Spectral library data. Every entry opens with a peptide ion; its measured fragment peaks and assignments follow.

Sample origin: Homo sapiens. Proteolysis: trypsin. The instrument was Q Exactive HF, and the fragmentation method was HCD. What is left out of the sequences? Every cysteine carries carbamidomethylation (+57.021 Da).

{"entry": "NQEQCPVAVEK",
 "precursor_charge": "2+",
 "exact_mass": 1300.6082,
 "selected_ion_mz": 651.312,
 "mass": [101.071, 102.055, 110.072, 115.050, 120.081, 129.066, 129.102, 130.087, 132.077, 136.076, 141.066, 147.113, 148.060, 155.081, 156.077, 157.096, 159.076, 169.134, 170.118, 173.092, 175.119, 185.092, 187.071, 197.110, 197.128, 201.087, 209.055, 215.116, 215.139, 217.269, 217.289, 217.312, 225.123, 226.082, 232.140, 240.097, 240.135, 243.108, 243.134, 245.077, 258.144, 260.197, 262.139, 263.103, 268.164, 276.156, 296.089, 303.282, 314.172, 319.174, 326.172, 338.098, 342.166, 354.166, 355.125, 359.029, 367.235, 370.173, 372.183, 375.224, 379.196, 392.144, 407.265, 409.209, 422.181, 425.204, 431.188, 433.215, 443.209, 446.259, 466.705, 495.730, 505.231, 539.229, 548.241, 580.279, 620.310, 625.286, 633.322, 634.299, 642.386, 677.283, 691.351, 764.317, 773.345, 802.414, 813.405, 843.367, 844.346, 861.369, 912.451, 913.445, 930.467, 932.407, 990.432, 1041.496, 1043.436, 1046.509, 1059.517, 1061.449],
 "RelativeIntensity": [3, 17, 5, 3, 6, 3, 12, 6, 14, 2, 2, 14, 2, 2, 2, 2, 3, 2, 2, 3, 9, 3, 3, 2, 21, 14, 4, 2, 43, 2, 4, 3, 30, 11, 2, 2, 2, 14, 28, 3, 6, 3, 8, 2, 2, 9, 2, 4, 2, 3, 5, 2, 3, 22, 2, 4, 2, 3, 14, 4, 2, 7, 3, 14, 2, 2, 32, 16, 2, 7, 6, 2, 2, 2, 10, 5, 2, 2, 15, 5, 15, 6, 3, 14, 2, 8, 2, 3, 2, 100, 2, 4, 6, 26, 2, 2, 4, 2, 10, 21],
 "annotation": ["immonium Q", "immonium E", "", "", "", "", "y1-H2O", "y1-NH3", "", "", "", "y1", "", "", "", "", "", "", "", "", "", "", "", "", "", "", "", "a2", "", "", "", "", "", "b2-NH3", "", "", "", "b2", "", "", "y2-H2O", "", "", "", "", "y2", "", "", "", "", "", "", "", "", "b3-NH3", "", "", "", "", "y3", "", "", "", "", "", "", "", "", "", "y4", "", "", "", "", "", "", "", "", "", "", "y6", "", "", "", "", "y7", "", "", "", "", "y8-H2O", "y8-NH3", "y8", "", "", "y9-H2O", "", "", "y9", ""]}
P(correct): 0.99

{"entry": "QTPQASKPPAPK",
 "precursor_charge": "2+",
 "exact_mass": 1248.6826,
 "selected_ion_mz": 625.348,
 "mass": [101.071, 102.055, 110.072, 112.087, 115.087, 129.102, 130.086, 131.118, 133.061, 136.076, 140.070, 141.066, 147.113, 155.081, 159.076, 159.091, 171.113, 175.119, 184.108, 185.092, 187.071, 198.124, 199.108, 202.119, 208.096, 212.103, 213.087, 214.155, 216.252, 217.277, 217.299, 225.123, 226.118, 226.155, 230.113, 242.149, 243.108, 244.166, 262.139, 270.108, 273.134, 275.125, 297.156, 302.097, 312.177, 354.165, 356.192, 359.192, 365.145, 416.213, 441.222, 442.213, 447.205, 465.203, 474.210, 493.275, 496.258, 504.226, 509.309, 510.795, 512.283, 531.723, 550.735, 551.235, 559.251, 559.745, 561.322, 568.253, 570.262, 573.740, 602.272, 607.266, 607.778, 608.301, 616.336, 616.854, 679.330, 685.315, 707.322, 724.439, 749.312, 786.357, 795.470, 801.317, 850.361, 871.432, 883.417, 893.396, 923.525, 929.397, 937.410, 947.412, 973.405, 990.415, 991.433, 998.430, 1007.443, 1020.583, 1062.431, 1135.493],
 "RelativeIntensity": [7, 8, 22, 6, 15, 65, 13, 42, 11, 13, 12, 26, 38, 8, 35, 10, 12, 66, 17, 34, 57, 8, 16, 15, 6, 26, 14, 7, 14, 8, 13, 24, 37, 8, 30, 58, 10, 30, 8, 7, 11, 20, 11, 36, 60, 15, 35, 9, 8, 43, 22, 21, 7, 13, 89, 12, 9, 31, 46, 100, 8, 17, 7, 10, 33, 43, 8, 19, 47, 12, 51, 16, 11, 9, 16, 18, 7, 12, 76, 19, 27, 17, 34, 7, 33, 8, 29, 35, 9, 9, 11, 44, 8, 14, 7, 10, 98, 52, 12, 7],
 "annotation": ["a1", "", "", "", "", "y1-H2O", "y1-NH3", "", "", "", "", "", "y1", "", "", "", "", "", "", "", "", "", "", "a2", "", "b2-H2O", "b2-NH3", "", "", "", "", "", "", "y2-H2O", "b2", "", "", "y2", "", "", "", "", "", "", "", "", "", "", "", "", "", "", "", "", "", "", "", "", "y5", "y10++", "", "", "", "", "", "", "y11++", "", "", "", "", "", "", "", "", "", "", "", "", "y7", "", "", "y8", "", "", "", "", "", "y9", "", "", "", "", "", "", "", "", "y10", "", ""]}
P(correct): 0.99

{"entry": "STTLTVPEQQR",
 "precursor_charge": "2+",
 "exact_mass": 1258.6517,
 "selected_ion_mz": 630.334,
 "mass": [102.055, 110.072, 115.087, 116.071, 119.049, 129.102, 136.076, 147.113, 158.093, 161.092, 171.076, 175.119, 183.113, 183.149, 187.144, 189.087, 197.128, 199.072, 201.123, 207.113, 211.143, 215.139, 217.082, 218.150, 226.119, 227.101, 229.118, 233.092, 239.114, 243.133, 244.165, 245.076, 251.102, 254.113, 272.124, 272.164, 279.097, 282.180, 289.162, 290.138, 298.176, 300.191, 312.178, 316.185, 325.188, 329.171, 332.108, 340.188, 352.198, 354.711, 355.161, 369.250, 371.118, 383.223, 385.208, 397.246, 408.139, 411.246, 426.737, 431.236, 436.218, 450.230, 451.714, 454.227, 468.246, 482.254, 486.255, 491.260, 524.335, 548.772, 549.290, 563.242, 567.310, 584.307, 585.320, 611.363, 621.304, 621.828, 640.304, 657.331, 692.284, 708.415, 756.401, 765.437, 805.367, 852.469, 857.447, 902.421, 909.371, 936.485, 963.498, 970.530, 981.511, 1017.519, 1022.455, 1031.464, 1035.556, 1071.579, 1096.540, 1146.493],
 "RelativeIntensity": [10, 4, 4, 6, 3, 15, 77, 6, 4, 5, 9, 38, 4, 8, 9, 7, 3, 4, 12, 5, 5, 9, 7, 4, 13, 4, 23, 13, 9, 4, 12, 17, 29, 14, 33, 3, 47, 3, 4, 7, 11, 3, 20, 4, 3, 5, 6, 3, 3, 11, 5, 3, 3, 7, 8, 4, 11, 23, 6, 6, 3, 4, 14, 6, 7, 10, 7, 5, 7, 5, 5, 20, 4, 8, 4, 9, 4, 3, 5, 100, 16, 38, 25, 40, 8, 41, 45, 29, 5, 4, 5, 10, 24, 5, 5, 5, 4, 6, 17, 8],
 "annotation": ["immonium E", "", "", "", "", "", "", "", "y1-NH3", "a2", "b2-H2O", "y1", "", "", "", "b2", "", "", "", "", "", "", "", "", "", "", "", "", "", "", "", "", "", "", "b3-H2O", "", "", "", "", "b3", "internal TVP", "", "", "internal TTL", "", "y5++", "", "", "", "", "internal PEQ", "", "", "", "b4-H2O", "", "", "", "", "y3", "", "", "", "internal VPEQ", "", "", "b5-H2O", "", "", "", "", "", "", "", "b6-H2O", "", "", "", "y5-NH3", "y5", "", "", "y6", "", "", "", "y7", "", "", "", "", "y8", "", "", "", "", "", "y9", "", ""]}
P(correct): 0.99